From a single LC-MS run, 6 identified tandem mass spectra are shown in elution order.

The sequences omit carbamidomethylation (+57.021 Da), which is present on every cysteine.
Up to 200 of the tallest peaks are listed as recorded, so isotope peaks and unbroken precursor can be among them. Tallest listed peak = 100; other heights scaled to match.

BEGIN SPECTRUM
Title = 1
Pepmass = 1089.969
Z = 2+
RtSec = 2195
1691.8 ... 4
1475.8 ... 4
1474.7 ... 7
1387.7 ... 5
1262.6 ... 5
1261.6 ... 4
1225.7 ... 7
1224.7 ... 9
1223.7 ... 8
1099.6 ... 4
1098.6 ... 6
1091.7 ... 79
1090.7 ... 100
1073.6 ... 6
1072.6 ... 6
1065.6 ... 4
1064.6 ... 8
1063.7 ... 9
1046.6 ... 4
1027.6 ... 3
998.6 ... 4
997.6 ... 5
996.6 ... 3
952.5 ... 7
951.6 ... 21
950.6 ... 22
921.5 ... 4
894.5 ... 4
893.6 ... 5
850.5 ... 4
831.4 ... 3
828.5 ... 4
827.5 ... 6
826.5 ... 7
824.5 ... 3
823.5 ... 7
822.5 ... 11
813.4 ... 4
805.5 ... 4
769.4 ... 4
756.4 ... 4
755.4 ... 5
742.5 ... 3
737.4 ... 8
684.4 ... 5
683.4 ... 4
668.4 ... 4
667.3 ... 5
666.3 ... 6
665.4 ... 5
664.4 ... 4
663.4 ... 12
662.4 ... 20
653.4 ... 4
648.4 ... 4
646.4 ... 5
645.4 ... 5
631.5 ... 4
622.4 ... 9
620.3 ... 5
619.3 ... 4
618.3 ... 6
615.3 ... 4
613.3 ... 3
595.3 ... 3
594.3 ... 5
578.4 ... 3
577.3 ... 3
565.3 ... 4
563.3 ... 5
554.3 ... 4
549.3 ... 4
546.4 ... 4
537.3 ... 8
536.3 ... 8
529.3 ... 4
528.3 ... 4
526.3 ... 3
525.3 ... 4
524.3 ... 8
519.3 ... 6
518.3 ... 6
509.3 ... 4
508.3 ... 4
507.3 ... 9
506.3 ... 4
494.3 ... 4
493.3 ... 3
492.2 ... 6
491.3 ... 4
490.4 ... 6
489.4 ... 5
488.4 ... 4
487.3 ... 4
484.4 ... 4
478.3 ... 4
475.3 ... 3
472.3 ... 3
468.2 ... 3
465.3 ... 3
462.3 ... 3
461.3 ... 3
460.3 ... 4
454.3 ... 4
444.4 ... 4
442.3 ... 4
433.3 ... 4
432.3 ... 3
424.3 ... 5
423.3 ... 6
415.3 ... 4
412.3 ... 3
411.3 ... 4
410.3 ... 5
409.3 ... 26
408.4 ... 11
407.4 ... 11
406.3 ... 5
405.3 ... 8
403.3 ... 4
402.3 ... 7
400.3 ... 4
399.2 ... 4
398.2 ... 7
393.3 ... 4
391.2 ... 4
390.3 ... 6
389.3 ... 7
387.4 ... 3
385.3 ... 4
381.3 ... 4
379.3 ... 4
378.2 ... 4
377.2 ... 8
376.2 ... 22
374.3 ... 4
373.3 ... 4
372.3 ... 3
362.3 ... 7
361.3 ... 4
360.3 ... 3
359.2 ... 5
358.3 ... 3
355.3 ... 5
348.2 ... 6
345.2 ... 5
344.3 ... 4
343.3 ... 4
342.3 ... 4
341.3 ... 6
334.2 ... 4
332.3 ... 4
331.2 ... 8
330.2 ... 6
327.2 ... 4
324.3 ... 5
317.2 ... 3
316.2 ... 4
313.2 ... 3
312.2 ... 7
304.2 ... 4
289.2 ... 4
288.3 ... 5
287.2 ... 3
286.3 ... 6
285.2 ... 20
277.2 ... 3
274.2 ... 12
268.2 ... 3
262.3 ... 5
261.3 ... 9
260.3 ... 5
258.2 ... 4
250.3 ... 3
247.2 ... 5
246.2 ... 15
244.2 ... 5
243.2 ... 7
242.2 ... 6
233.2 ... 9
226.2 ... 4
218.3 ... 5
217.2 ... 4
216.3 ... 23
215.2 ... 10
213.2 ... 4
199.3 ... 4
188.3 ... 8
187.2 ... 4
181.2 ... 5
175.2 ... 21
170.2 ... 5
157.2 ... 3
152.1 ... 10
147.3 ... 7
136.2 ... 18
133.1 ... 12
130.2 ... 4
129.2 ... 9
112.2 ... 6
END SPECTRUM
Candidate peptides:
* SQCIGCSYCIGACPYQVR - 0.99
Fragment assignments:
136.2: imm(Y)
157.2: y1-H2O
175.2: y1
188.3: a2
216.3: b2
274.2: y2
348.2: a3
359.2: b3-NH3
376.2: b3
377.2: b3+i
385.3: y3-NH3
402.3: y3
472.3: b4-NH3
489.4: b4
528.3: b5-H2O
529.3: b5-NH3
546.4: b5
565.3: y4
645.4: y5-NH3
662.4: y5
737.4: y12(2+)
822.5: y6
823.5: y6+i
893.6: y7
894.5: y7+i
950.6: y8
1063.7: y9
1223.7: y10

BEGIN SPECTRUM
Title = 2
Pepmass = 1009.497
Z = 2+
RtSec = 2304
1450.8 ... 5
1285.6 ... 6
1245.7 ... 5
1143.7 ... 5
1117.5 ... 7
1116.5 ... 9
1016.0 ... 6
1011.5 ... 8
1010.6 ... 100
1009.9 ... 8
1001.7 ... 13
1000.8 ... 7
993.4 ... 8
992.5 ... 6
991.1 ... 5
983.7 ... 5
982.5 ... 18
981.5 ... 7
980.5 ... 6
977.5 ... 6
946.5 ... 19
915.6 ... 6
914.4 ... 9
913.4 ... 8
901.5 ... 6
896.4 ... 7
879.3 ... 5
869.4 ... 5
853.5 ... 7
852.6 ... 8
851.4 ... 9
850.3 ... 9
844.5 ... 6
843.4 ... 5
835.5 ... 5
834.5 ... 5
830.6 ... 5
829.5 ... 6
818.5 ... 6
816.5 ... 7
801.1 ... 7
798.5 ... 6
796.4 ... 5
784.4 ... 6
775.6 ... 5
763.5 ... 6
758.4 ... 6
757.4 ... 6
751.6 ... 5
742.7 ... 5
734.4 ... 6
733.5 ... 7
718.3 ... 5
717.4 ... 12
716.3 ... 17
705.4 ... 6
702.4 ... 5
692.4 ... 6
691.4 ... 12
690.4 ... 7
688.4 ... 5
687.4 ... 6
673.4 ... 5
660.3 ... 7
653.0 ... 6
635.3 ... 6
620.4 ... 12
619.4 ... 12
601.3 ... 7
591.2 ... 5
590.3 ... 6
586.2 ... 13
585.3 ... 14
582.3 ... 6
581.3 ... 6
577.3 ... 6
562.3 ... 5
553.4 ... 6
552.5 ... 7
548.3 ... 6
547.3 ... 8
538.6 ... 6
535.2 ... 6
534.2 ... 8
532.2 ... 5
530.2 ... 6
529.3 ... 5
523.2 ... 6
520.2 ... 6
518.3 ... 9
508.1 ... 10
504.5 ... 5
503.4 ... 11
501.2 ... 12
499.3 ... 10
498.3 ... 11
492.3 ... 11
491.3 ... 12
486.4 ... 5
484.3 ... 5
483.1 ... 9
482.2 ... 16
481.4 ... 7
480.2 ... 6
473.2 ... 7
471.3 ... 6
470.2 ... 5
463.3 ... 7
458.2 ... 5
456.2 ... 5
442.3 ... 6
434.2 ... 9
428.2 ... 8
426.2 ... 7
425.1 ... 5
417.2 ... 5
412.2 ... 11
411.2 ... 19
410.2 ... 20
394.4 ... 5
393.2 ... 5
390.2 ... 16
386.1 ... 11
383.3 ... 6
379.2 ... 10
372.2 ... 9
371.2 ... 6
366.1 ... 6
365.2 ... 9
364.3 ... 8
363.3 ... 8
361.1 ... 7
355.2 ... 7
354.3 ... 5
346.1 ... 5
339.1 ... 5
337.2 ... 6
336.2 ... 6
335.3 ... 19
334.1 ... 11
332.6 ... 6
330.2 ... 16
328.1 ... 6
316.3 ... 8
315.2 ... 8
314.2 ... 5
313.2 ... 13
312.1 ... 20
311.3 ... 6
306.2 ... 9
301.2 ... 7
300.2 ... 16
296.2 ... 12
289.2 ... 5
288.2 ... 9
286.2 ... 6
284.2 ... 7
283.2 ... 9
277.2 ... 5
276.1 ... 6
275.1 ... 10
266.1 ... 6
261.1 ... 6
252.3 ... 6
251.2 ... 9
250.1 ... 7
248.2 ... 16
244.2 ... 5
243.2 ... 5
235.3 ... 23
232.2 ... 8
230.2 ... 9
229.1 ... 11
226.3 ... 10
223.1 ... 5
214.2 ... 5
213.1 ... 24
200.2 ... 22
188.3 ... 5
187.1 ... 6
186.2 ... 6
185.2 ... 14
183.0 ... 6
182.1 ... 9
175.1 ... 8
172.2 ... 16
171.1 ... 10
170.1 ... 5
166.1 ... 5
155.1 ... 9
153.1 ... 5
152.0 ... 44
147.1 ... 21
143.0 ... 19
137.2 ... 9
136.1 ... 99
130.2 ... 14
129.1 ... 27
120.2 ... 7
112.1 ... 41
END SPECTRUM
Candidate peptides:
* QALDAAGFKDTAIMSYSTK - 0.99
Fragment assignments:
120.2: imm(F)
129.1: y1-H2O
136.1: imm(Y)
147.1: y1
172.2: a2
182.1: b2-H2O
200.2: b2
248.2: y2
296.2: b3-NH3
313.2: b3
335.3: y3
410.2: b4-H2O
428.2: b4
471.3: a5
480.2: y4-H2O
482.2: b5-NH3
498.3: y4
499.3: b5
585.3: y5
716.3: y6
757.4: b8-NH3
829.5: y7
1116.5: y10
1117.5: y10+i

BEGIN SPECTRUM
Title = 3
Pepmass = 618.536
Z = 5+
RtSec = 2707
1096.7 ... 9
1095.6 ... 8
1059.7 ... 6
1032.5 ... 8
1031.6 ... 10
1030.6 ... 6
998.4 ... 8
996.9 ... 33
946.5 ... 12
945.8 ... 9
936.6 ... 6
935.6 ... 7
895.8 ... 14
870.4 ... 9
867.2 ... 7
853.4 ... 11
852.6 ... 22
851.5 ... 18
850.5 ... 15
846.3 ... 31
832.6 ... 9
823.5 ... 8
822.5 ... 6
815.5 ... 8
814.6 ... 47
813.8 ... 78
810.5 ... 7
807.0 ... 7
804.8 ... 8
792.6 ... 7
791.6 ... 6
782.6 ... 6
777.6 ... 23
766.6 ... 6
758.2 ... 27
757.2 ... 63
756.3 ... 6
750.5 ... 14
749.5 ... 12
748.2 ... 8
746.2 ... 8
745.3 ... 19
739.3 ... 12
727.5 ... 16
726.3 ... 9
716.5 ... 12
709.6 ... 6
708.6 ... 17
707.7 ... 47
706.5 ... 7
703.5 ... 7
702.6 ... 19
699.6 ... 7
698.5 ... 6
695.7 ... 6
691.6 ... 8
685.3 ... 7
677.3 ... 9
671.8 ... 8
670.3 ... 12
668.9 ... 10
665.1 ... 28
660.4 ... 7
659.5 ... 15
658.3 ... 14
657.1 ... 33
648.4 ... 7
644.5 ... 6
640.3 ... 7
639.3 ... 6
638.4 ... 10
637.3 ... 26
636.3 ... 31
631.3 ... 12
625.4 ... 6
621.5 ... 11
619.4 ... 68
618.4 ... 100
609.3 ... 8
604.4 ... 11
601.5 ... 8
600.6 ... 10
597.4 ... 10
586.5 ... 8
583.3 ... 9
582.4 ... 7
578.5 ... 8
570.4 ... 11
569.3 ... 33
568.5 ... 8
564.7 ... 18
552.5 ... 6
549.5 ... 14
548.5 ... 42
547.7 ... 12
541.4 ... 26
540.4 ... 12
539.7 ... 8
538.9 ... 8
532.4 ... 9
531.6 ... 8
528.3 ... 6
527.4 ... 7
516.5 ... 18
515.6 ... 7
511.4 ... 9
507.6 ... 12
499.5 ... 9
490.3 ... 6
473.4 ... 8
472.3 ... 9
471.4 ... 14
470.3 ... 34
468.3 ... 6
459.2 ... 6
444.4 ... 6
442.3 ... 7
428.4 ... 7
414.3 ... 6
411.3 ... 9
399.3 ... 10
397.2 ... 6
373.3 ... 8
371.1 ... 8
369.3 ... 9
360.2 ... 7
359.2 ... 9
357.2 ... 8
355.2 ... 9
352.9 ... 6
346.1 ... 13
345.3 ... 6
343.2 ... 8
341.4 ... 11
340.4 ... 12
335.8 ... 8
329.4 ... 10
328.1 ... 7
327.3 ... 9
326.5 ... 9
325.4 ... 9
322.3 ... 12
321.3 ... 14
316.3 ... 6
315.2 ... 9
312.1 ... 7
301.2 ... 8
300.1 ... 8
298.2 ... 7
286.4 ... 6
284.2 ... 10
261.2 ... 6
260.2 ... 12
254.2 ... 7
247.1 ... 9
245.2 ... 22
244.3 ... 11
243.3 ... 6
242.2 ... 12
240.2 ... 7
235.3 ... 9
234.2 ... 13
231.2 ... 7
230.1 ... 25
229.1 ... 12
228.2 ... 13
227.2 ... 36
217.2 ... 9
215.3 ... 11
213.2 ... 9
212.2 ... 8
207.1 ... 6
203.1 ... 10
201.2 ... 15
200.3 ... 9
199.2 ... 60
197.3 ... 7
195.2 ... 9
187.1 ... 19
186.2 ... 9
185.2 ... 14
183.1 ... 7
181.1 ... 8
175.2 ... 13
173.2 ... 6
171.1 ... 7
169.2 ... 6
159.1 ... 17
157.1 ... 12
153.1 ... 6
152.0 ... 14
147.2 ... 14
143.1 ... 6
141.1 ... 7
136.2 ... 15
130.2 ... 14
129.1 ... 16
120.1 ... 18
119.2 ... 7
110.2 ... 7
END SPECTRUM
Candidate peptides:
* RIEAVTGEGAITTVHADSDRLSEVAHLLK - 0.99
Fragment assignments:
110.2: imm(H)
129.1: a1 or y1-H2O
147.2: y1
242.2: a2 or y2-H2O
260.2: y2
373.3: y3
399.3: b3
470.3: b4
471.4: b4+i
569.3: b5
570.4: b5+i
665.1: y18(3+)
670.3: b6
727.5: b7
777.6: y14(2+)
846.3: y15(2+)
996.9: y18(2+)

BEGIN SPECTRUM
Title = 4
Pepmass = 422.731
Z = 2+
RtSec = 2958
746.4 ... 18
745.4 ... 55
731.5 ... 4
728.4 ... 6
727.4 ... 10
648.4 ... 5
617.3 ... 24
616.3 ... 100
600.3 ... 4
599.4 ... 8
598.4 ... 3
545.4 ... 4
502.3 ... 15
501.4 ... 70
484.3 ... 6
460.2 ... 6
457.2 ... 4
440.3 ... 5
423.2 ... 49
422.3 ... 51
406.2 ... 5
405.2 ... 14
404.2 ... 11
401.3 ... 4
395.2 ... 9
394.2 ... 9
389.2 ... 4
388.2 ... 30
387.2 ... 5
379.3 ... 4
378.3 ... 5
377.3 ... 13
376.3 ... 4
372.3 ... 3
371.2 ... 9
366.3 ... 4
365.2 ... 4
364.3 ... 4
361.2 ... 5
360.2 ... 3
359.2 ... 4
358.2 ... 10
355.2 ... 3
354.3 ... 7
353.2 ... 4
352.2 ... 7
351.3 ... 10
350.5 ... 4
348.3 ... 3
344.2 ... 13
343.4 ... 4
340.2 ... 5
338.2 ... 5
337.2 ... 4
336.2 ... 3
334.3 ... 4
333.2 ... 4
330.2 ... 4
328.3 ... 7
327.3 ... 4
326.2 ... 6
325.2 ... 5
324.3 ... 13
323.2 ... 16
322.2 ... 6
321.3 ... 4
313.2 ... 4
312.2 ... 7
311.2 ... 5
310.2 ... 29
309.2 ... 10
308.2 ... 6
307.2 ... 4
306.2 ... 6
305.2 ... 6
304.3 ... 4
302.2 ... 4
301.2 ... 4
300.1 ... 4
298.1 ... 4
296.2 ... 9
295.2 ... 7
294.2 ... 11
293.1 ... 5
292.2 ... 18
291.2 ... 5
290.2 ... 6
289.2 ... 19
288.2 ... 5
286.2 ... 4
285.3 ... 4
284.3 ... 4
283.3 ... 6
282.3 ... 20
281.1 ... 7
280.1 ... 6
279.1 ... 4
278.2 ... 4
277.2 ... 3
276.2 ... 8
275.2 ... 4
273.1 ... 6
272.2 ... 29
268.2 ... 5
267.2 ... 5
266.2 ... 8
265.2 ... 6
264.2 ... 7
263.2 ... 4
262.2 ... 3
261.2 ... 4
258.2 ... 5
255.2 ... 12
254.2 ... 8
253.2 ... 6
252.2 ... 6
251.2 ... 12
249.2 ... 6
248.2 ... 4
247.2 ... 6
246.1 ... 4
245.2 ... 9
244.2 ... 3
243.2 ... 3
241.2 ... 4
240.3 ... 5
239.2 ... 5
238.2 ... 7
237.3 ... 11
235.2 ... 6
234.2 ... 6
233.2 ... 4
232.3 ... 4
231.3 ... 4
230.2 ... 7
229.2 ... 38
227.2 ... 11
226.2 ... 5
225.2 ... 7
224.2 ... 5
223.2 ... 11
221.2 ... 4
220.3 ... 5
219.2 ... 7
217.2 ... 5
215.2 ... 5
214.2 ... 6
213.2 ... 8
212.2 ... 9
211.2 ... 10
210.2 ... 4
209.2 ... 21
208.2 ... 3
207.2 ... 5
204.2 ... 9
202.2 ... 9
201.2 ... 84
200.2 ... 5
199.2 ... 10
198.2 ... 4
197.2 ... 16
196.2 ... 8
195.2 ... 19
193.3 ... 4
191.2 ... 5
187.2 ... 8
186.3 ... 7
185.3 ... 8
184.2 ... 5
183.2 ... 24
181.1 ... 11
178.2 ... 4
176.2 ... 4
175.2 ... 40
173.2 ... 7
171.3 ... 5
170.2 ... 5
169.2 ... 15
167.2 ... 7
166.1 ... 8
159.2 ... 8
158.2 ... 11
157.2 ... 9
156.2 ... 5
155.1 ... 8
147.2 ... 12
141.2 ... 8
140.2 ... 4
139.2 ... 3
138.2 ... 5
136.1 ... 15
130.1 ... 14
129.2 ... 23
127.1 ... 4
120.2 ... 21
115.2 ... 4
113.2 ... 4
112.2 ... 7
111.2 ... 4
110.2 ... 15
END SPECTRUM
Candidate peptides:
* DIDINVR - 0.90
Fragment assignments:
175.2: y1
201.2: a2
211.2: b2-H2O
229.2: b2
251.2: y4(2+)
344.2: b3
371.2: y3-NH3
388.2: y3
389.2: y3+i
457.2: b4
501.4: y4
502.3: y4+i
599.4: y5-NH3
600.3: y5-NH3+i
616.3: y5
617.3: y5+i

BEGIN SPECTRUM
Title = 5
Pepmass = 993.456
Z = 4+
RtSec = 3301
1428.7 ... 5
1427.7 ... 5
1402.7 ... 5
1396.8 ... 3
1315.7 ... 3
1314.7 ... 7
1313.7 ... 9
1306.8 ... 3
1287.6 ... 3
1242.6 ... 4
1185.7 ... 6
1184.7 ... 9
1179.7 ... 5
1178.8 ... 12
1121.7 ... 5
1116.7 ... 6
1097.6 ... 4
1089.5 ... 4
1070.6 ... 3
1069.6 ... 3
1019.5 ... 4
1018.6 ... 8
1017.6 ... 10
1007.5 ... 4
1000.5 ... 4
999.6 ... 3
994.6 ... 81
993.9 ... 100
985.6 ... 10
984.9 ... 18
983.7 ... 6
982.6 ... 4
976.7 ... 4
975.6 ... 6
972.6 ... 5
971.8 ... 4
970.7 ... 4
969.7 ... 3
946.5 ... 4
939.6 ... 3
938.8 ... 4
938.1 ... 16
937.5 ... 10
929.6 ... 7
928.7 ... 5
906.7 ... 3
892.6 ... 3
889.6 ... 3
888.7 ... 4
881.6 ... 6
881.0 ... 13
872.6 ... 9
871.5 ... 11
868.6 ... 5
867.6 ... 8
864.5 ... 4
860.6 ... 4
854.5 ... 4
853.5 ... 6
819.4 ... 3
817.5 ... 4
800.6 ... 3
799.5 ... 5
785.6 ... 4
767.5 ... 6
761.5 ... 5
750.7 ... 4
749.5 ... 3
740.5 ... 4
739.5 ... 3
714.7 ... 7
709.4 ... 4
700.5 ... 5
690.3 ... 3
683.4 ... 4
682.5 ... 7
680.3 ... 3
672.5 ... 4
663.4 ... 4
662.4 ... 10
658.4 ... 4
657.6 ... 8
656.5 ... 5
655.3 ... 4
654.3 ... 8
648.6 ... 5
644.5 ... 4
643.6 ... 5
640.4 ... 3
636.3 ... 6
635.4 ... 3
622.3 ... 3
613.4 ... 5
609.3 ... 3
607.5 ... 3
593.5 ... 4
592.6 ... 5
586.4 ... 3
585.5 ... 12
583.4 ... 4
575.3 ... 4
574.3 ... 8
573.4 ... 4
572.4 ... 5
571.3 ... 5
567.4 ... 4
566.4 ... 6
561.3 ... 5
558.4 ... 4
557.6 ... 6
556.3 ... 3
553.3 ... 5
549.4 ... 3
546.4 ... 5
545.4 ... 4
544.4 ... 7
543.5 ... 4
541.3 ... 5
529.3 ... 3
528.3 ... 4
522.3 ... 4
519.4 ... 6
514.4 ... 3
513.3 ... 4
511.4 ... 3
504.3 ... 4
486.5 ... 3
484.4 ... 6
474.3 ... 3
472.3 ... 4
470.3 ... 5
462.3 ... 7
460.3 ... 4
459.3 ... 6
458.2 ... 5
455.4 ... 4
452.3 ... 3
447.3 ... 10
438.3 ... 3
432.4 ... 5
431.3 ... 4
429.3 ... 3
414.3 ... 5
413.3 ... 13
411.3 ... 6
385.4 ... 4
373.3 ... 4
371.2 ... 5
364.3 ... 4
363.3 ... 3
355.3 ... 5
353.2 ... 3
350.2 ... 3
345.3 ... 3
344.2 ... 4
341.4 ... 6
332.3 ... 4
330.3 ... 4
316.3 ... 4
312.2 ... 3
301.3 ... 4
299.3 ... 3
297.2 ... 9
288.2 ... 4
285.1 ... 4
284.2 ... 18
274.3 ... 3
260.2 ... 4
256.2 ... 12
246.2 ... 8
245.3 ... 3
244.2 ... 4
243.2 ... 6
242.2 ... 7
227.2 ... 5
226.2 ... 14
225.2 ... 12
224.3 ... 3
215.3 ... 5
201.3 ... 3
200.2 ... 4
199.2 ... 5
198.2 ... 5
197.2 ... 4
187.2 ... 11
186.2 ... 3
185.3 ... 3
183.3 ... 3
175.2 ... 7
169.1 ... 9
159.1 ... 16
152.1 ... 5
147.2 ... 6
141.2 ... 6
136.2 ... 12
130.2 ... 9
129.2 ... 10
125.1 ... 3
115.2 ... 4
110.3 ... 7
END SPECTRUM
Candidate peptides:
* HSWYKDEAPQAPWEGTTIPAYDGWSDDGKYSWVK - 0.99
Fragment assignments:
110.3: imm(H)
129.2: y1-H2O
136.2: imm(Y)
147.2: y1
159.1: imm(W)
225.2: b2
246.2: y2
411.3: b3
432.4: y3
519.4: y4
556.3: b4-H2O
574.3: b4
657.6: b11(2+)
682.5: y5
683.4: y5+i
817.5: b6
867.6: y7
868.6: y7+i
946.5: b7
982.6: y8
1017.6: b8
1097.6: y9
1184.7: y10
1185.7: y10+i
1242.6: b10
1313.7: b11
1314.7: b11+i
1427.7: y12
1428.7: y12+i

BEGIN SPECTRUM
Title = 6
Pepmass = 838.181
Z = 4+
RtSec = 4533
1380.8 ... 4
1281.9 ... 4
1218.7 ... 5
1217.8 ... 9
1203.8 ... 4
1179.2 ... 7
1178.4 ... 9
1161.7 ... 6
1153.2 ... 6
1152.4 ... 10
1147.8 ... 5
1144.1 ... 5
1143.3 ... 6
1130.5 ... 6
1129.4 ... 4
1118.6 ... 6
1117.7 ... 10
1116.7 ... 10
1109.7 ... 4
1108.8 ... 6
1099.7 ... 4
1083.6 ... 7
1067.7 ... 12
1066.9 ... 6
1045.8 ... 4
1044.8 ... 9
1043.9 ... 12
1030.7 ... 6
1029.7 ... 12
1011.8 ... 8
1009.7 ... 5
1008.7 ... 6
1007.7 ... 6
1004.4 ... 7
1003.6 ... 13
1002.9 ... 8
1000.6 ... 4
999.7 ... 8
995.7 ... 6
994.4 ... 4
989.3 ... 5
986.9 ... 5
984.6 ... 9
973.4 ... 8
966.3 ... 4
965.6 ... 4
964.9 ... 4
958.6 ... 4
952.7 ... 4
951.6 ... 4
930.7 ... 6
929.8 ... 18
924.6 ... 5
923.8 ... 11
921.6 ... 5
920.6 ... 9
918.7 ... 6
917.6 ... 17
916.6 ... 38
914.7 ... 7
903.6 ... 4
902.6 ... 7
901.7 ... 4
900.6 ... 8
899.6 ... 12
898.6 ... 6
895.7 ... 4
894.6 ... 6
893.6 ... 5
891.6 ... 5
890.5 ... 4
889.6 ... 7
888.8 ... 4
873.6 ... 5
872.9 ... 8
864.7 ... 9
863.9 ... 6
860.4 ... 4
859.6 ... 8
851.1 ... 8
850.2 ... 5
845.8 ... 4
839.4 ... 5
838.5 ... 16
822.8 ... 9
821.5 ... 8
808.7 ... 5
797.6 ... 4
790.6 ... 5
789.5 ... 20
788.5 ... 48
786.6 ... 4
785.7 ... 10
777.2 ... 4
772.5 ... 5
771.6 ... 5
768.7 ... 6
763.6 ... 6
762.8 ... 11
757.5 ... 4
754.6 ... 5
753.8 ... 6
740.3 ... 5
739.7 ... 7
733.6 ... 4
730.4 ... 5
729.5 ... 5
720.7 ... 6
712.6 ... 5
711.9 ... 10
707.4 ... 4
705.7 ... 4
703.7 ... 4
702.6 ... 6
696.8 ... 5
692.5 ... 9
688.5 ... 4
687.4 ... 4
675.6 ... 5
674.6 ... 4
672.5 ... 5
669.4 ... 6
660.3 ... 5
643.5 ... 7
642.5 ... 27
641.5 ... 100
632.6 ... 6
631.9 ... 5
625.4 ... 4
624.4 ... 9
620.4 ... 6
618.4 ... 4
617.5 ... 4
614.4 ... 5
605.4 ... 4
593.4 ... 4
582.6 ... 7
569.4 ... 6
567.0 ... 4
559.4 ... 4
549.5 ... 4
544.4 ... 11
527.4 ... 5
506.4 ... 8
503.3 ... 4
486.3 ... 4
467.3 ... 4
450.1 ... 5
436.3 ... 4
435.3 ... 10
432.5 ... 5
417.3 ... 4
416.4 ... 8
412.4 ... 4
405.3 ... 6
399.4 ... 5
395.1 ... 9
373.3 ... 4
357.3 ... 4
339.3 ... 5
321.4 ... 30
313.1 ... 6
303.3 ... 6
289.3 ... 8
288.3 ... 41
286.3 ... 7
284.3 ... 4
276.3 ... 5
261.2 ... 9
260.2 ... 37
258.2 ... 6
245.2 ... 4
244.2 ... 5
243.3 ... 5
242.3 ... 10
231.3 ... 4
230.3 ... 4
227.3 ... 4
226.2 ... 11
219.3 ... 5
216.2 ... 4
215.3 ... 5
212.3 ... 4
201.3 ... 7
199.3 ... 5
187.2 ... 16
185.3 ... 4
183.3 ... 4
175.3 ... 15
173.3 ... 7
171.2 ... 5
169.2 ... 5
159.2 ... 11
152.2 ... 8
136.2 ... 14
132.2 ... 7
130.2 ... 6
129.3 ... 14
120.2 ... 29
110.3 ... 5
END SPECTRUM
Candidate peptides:
* TWFAADKTGFHMLHTLFQTSLQFPQIQR - 0.99
Fragment assignments:
120.2: imm(F)
159.2: imm(W)
175.3: y1
260.2: a2
288.3: b2
303.3: y2
321.4: y5(2+)
416.4: y3
435.3: b3
436.3: b3+i
544.4: y4
624.4: y5-NH3
625.4: y5-NH3+i
641.5: y5
642.5: y5+i
692.5: b6
711.9: b18(3+)
788.5: y6
789.5: y6+i
822.8: b14(2+)
899.6: y7-NH3
900.6: y7-NH3+i
916.6: y7
917.6: y7+i
920.6: b16-H2O(2+)
929.8: b16(2+)
1002.9: b17(2+)
1029.7: y8
1030.7: y8+i
1116.7: y9
1117.7: b19(2+)
1152.4: b20-H2O(2+)
1217.8: y10
1218.7: y10+i

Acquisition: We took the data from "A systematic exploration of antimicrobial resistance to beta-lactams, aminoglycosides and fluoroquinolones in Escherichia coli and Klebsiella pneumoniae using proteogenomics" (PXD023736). Sample: Escherichia coli. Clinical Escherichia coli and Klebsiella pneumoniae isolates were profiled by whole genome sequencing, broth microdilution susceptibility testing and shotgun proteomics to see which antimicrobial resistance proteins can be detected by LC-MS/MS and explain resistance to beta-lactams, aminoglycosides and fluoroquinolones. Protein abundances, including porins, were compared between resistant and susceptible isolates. Digestion of the proteins employed trypsin. How were the spectra acquired? On Orbitrap Fusion Lumos, using HCD. Fragment tolerance: 0.5 m/z.